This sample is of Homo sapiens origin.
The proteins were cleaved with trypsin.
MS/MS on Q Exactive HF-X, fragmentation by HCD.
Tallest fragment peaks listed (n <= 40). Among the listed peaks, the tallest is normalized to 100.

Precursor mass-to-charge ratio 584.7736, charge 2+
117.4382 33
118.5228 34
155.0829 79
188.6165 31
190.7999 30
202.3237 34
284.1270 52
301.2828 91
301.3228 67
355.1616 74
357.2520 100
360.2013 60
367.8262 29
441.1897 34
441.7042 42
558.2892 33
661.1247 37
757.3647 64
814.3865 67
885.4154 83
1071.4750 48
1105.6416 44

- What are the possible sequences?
  PGEAGPQGDQGR, probability 99%

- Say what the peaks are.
  885.4154 (y(9)), 155.0829 (b(2)), 355.1616 (b(4)), 814.3865 (y(8)), 757.3647 (y(7)), 360.2013 (y(3)), 284.1270 (b(3)), 1071.4750 (y(11))

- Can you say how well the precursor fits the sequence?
  From the calculated m/z, 584.7707, an error of +4.9 ppm follows.

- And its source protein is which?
  Collagen alpha-1(VI) chain (COL6A1, P12109), residues 445 to 456.